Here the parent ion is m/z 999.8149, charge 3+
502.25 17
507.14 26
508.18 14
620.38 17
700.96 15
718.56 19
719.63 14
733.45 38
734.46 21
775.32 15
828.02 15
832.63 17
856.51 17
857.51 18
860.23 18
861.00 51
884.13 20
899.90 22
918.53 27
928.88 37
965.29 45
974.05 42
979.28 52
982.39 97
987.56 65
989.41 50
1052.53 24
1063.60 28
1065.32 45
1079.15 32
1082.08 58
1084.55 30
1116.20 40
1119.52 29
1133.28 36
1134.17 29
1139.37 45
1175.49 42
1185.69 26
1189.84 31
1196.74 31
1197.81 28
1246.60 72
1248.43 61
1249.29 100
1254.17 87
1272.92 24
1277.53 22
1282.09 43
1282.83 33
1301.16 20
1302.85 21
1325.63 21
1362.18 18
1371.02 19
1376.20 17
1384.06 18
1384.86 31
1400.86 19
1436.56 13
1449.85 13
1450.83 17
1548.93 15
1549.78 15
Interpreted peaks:
507.14 y5
620.38 y6 +I
733.45 y7 +L
832.63 y8 +V
1248.43 y22++
502.25 b5
1436.56 b13
775.32 b14++ +I
1133.28 b20++
1189.84 b21++ +L
1282.09 b23++ +IA
1384.06 b25++ +GF
1301.16 b24-H2O++
734.46 y7 iso1
First choice: IAAFVPN[Deamidated]DGC[Carbamidomethyl]LNYIEENDEVLIAGFGR [0.40]; alternatively IAAFVPNDGC[Carbamidomethyl]LN[Deamidated]YIEENDEVLIAGFGR [0.30]; alternatively IAAFVPNDGC[Carbamidomethyl]LNYIEEN[Deamidated]DEVLIAGFGR [0.15]
Observed mass: 2996.423 Da

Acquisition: Sample origin: Arabidopsis thaliana. The protease here was trypsin. Acquisition instrument: LTQ Orbitrap Velos. Expect fragment mass errors of up to 0.5 m/z.